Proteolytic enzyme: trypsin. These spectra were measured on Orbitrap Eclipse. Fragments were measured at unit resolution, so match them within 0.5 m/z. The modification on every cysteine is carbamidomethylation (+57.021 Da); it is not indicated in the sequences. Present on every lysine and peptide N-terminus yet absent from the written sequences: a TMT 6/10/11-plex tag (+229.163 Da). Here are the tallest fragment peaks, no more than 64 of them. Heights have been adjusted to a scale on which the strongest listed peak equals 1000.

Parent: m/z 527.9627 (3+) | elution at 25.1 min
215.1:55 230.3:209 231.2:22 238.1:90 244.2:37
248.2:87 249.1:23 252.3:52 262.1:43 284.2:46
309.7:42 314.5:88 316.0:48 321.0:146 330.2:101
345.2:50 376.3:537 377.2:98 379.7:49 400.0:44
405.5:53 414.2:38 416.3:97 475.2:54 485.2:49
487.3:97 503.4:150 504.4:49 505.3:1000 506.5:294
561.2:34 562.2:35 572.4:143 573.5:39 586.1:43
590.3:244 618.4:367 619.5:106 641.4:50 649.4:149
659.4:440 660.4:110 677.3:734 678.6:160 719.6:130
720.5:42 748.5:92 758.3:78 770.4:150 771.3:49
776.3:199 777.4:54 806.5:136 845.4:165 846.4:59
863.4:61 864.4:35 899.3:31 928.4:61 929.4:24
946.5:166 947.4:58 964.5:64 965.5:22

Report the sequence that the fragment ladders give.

With a charge of 3+, the precursor at m/z 527.9627 amounts to 1580.866 Da as a neutral molecule.

y ladder, read from the C-terminal end, beginning with water plus a proton (19.018):
y1 376.3: +357.3 = K(+229.16)
y2 505.3: +129.0 = E
y3 618.4: +113.1 = L/I
y4 719.6: +101.2 = T
y5 806.5: +86.9 = S
MH+ minus the last y ion: 775.4 = an unassigned stretch

Start at 1.007 (a proton) and follow the b series from the N-terminus:
b1 345.2: +344.2 = D with the terminal +229.16
b2 416.3: +71.1 = A
b3 503.4: +87.1 = S
b4 590.3: +86.9 = S
b5 677.3: +87.0 = S
b6 776.3: +99.0 = V
b7 863.4: +87.1 = S
b8 964.5: +101.1 = T
Difference between MH+ less water and the last b ion: 599.4 = an unassigned stretch

With a calculated mass of 1580.866 Da, DASSSVSTLEK is the matched peptide. The mass differences alone cannot distinguish L from I.

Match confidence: near certain, 99%
Assignments:
mz,ion
376.3,y1+
505.3,y2+
618.4,y3+
309.7,y3++
719.6,y4+
806.5,y5+
345.2,b1+
416.3,b2+
503.4,b3+
590.3,b4+
677.3,b5+
776.3,b6+
863.4,b7+
964.5,b8+
487.3,y2-H2O+
572.4,b4-H2O+
659.4,b5-H2O+
330.2,b5-H2O++
379.7,b6-H2O++
946.5,b8-H2O+
377.2,y1+ 13C
504.4,b3+ 13C
573.5,b4-H2O+ 13C
660.4,b5-H2O+ 13C
720.5,y4+ 13C
777.4,b6+ 13C
864.4,b7+ 13C
947.4,b8-H2O+ 13C
965.5,b8+ 13C